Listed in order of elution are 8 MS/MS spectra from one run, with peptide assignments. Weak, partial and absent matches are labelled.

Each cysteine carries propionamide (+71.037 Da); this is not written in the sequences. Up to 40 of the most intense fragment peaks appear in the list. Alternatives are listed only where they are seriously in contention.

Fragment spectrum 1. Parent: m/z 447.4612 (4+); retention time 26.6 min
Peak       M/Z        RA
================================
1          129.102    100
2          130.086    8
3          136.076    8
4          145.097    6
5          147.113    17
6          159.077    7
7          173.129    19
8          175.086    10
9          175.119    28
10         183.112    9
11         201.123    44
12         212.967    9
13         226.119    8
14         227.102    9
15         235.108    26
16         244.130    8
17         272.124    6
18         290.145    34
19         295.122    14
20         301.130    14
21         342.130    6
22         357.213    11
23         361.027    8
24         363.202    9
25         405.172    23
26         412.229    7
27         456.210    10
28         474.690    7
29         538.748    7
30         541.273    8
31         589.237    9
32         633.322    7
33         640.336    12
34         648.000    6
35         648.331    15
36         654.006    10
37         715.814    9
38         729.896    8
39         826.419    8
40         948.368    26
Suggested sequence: IKDPDAAKPEDW(+15.99)DDR (very weak)
Marked peaks: 175.12 is y1, 290.15 is y2, 295.12 is y4-H2O 2+, 342.13 is PED internal, 357.21 is b3, 405.17 is y3, 456.21 is KDPD internal, 474.69 is y7 2+, 589.24 is y4-H2O, 640.34 is b6, 715.81 is y12 2+, 948.37 is y7

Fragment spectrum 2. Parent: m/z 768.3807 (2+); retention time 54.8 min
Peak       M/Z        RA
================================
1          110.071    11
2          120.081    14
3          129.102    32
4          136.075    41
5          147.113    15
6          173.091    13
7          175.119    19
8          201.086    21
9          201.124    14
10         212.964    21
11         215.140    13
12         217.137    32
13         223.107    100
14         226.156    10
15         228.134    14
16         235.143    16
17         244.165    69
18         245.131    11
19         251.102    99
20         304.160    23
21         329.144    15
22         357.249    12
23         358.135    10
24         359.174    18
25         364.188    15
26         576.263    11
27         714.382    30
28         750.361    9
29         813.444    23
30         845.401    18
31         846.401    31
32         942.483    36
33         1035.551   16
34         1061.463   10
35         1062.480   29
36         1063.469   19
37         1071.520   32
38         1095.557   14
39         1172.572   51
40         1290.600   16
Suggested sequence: SYLTEQ(+0.98)VNQDLPK (very strong)
Marked peaks: 129.10 is y1-H2O, 136.08 is Imm-Y, 147.11 is y1, 215.14 is LT internal, 223.11 is a2, 226.16 is y2-H2O, 244.17 is y2, 251.10 is b2, 357.25 is y3, 358.14 is NQD internal, 364.19 is b3, 576.26 is b5-H2O, 714.38 is y6, 813.44 is y7, 942.48 is y8, 1071.52 is y9, 1172.57 is y10

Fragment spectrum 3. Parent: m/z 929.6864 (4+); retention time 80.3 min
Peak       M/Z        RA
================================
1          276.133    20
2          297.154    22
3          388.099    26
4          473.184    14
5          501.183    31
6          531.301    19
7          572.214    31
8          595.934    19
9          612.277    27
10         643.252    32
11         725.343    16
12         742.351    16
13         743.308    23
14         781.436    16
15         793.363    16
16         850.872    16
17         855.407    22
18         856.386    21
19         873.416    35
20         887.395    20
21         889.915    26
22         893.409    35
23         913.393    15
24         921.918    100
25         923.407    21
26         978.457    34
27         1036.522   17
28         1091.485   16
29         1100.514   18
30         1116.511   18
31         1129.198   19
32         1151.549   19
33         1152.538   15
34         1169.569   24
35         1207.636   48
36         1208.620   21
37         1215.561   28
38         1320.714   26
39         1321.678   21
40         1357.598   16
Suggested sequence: IGGTNAEVMPAQWEFQIGPCEGIDM(+15.99)GDHLWVAR with an M+1 precursor (moderate) / IGGTNAEVMPAQWEFQ(+0.98)IGPCEGIDM(+15.99)GDHLWVAR (very weak)
Marked peaks, assuming the first: 276.13 is FQ internal, 297.15 is PAQ internal, 531.30 is y4, 595.93 is y15 3+, 612.28 is PAQWE internal, 725.34 is b8-NH3, 781.44 is y6, 855.41 is b9-H2O, 856.39 is b9-NH3, 873.42 is b9, 889.92 is y16-CH4SO 2+, 893.41 is y15 2+, 913.39 is y16-NH3 2+, 921.92 is y16 2+, 978.46 is y17 2+, 1091.49 is y28 3+, 1100.51 is y9, 1151.55 is b12-H2O, 1152.54 is b12-NH3, 1169.57 is b12, 1215.56 is y10

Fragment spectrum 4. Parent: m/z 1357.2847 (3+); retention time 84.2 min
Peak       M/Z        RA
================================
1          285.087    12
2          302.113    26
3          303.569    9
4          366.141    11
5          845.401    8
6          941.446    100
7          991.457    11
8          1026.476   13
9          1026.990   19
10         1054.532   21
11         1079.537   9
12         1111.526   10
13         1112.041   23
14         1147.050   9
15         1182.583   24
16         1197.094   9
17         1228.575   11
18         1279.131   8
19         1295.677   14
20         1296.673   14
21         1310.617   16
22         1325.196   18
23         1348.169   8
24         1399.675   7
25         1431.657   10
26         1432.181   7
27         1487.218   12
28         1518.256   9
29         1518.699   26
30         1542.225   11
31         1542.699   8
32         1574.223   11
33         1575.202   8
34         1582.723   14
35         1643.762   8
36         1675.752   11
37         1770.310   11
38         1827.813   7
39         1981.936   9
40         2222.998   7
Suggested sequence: WDIDTSWQ(+0.98)CLEYYAGLAGSM(+15.99)AGEHIQLPGGSFGYTR with an M+2 precursor (weak) / WDIDTSWQCLEYYAGLAGSM(+15.99)AGEHIQLPGGSFGYTR with an M+3 precursor (very weak)
Marked peaks, assuming the first: 302.11 is b2, 941.45 is y9, 1026.48 is y20 2+, 1054.53 is y10, 1079.54 is y22-CH4SO 2+, 1111.53 is y22 2+, 1147.05 is y23 2+, 1182.58 is y11, 1228.58 is y24 2+, 1295.68 is y12, 1296.67 is y12 isotope, 1574.22 is y29-NH3 2+, 1582.72 is y29 2+, 1643.76 is y30-CH4SO 2+, 1675.75 is y30 2+

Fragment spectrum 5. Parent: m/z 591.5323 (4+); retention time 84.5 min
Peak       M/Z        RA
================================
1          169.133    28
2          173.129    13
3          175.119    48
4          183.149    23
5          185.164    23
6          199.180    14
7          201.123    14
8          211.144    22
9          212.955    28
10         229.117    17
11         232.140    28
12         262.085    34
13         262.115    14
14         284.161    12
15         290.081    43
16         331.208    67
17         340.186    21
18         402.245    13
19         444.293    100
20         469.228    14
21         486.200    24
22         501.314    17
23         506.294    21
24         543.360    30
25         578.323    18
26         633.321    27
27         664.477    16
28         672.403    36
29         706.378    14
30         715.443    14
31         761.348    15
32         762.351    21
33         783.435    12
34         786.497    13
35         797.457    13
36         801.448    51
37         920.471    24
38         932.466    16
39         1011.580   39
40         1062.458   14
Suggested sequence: DCPVSSFNEWDPLEEVIVGR with an M+1 precursor (very strong)
Marked peaks: 175.12 is y1, 183.15 is PL-CO internal, 201.12 is EV-CO internal, 211.14 is PL internal, 229.12 is EV internal, 232.14 is y2, 262.09 is a2, 284.16 is PVS internal, 290.08 is b2, 331.21 is y3, 340.19 is PLE internal, 444.29 is y4, 469.23 is PLEE internal, 486.20 is b4, 506.29 is y9 2+, 543.36 is y5, 672.40 is y6, 783.44 is y7-H2O, 801.45 is y7, 1011.58 is y9

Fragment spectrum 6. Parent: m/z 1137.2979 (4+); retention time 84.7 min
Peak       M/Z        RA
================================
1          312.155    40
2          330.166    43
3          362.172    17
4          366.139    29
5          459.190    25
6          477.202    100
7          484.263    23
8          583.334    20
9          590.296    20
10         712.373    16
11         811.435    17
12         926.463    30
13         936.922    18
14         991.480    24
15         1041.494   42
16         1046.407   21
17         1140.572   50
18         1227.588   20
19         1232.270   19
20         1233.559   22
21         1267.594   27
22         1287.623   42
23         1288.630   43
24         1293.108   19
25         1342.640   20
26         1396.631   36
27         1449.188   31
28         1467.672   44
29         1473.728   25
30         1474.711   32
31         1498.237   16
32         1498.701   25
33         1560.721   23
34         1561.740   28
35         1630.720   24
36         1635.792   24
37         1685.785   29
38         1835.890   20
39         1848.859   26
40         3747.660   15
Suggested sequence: DTLM(+15.99)ITGTPEVTCVVVNVGHDN(+0.98)PEVQFSWFVDDVEVHTAR with an M+2 precursor (moderate) / DTLM(+15.99)ITGTPEVTCVVVNVGHDNPEVQFSWFVDDVEVHTAR with an M+3 precursor (very weak) / DTLM(+15.99)ITGTPEVTCVVVN(+0.98)VGHDNPEVQFSWFVDDVEVHTAR with an M+2 precursor (very weak)
Marked peaks, assuming the first: 312.16 is b3-H2O, 330.17 is b3, 362.17 is TLM(+15.99) internal, 459.19 is b4-H2O, 477.20 is b4, 484.26 is y4, 583.33 is y5, 590.30 is b5, 712.37 is y6, 811.44 is y7, 926.46 is y8, 1041.49 is y9, 1140.57 is y10, 1287.62 is y11, 1288.63 is y11 isotope, 1293.11 is y22 2+, 1342.64 is y23 2+, 1449.19 is y25 2+, 1473.73 is y12, 1498.70 is y26 2+, 1560.72 is y13, 1685.79 is y29 2+, 1835.89 is y15

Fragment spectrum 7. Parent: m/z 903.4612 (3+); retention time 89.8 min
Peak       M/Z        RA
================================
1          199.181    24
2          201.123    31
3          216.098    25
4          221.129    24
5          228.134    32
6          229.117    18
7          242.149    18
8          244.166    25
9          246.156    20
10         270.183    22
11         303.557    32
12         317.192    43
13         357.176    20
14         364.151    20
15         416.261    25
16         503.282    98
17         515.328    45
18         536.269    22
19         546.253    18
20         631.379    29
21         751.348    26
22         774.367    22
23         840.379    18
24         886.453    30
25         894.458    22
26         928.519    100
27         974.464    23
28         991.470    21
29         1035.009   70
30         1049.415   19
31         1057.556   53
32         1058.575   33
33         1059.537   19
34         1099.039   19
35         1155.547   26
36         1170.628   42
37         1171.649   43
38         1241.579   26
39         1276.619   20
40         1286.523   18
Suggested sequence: TFDSLIQDALDGLM(+15.99)LEGENIVVAAR with an M+2 precursor (strong)
Marked peaks: 221.13 is a2, 242.15 is VAA internal, 246.16 is y2, 270.18 is VVA internal, 317.19 is y3, 357.18 is IQD internal, 364.15 is b3, 416.26 is y4, 515.33 is y5, 546.25 is b5-H2O, 928.52 is y9, 991.47 is b9, 1057.56 is y10

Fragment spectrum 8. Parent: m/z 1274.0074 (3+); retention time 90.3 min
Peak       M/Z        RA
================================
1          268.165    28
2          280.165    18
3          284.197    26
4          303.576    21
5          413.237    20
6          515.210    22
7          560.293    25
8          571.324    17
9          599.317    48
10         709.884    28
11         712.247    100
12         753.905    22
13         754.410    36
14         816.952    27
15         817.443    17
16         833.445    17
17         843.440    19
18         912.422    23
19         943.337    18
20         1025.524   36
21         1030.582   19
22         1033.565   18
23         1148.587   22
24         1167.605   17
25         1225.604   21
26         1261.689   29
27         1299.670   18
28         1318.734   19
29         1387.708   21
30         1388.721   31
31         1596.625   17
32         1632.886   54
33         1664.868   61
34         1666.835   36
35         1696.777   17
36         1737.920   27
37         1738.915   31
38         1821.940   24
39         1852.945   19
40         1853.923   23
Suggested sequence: VLAEWPDTLPLSLALGTVGM(+15.99)PGLTAYFGLLDICGVK with an M+2 precursor (weak)
Marked peaks: 284.20 is b3, 413.24 is b4, 571.32 is a5, 599.32 is b5, 1025.52 is b9, 1388.72 is y27-NH3 2+, 1737.92 is y16, 1738.92 is y16 isotope

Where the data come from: The biological material was derived from Bos taurus. Experimental condition: strain: German Holstein; material: kidney cortex and medulla; medium: total mixed ration, 15% crude protein. Enzyme used for proteolysis: trypsin. Data were collected on Q Exactive HF.